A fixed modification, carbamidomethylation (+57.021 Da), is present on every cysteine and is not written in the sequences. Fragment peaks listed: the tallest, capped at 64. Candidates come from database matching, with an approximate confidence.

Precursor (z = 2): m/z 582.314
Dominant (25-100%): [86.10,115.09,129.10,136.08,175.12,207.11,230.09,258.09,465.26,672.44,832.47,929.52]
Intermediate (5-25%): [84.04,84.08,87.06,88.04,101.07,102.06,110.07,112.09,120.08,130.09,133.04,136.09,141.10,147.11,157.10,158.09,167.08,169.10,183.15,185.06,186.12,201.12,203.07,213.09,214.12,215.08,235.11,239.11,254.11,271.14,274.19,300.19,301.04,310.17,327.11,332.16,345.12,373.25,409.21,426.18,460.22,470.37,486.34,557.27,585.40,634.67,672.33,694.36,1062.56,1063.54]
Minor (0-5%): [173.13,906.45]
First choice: YAPCSVLVVR
Conf.: almost certain, 99%
Chemical formula: C52H86N14O14S
Source protein: Putative Universal stress protein (NITMOv2_3861, A0A0K2GH07)
Location: 288-297
Species: Nitrospira moscoviensis
Neutral mass: 1162.613 Da
Labelled peaks:
175.12	y1
274.19	y2
373.25	y3
486.34	y4
585.40	y5
672.44	y6
832.47	y7
929.52	y8
465.26	y8++
235.11	b2
332.16	b3
158.09	y1-NH3
207.11	a2
141.10	internal-AP-CO
169.10	internal-AP
230.09	internal-PC-CO
258.09	internal-PC
300.19	internal-SVL
327.11	internal-PCS-H2O
345.12	internal-PCS
460.22	internal-CSVL
557.27	internal-PCSVL
86.10	imm L/I
112.09	imm R-NH3
133.04	imm C(cam)
136.08	imm Y

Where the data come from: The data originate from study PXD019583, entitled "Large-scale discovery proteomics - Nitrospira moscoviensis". Sample source (organism): Nitrospira moscoviensis. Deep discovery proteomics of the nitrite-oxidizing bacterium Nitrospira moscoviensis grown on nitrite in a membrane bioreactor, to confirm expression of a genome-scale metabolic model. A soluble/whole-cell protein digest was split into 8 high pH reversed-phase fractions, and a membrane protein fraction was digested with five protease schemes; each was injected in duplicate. Experimental condition: run type: fraction series; strain: M-1; genome: NZ_CP011801.1; material: cells; medium: NOB mineral salts medium with nitrite; setting: membrane bioreactor, steady state; extract: soluble protein fraction, high pH reversed-phase fractionated; fraction: high pH fraction 4. Proteolysis was carried out with trypsin. Spectra from Q Exactive.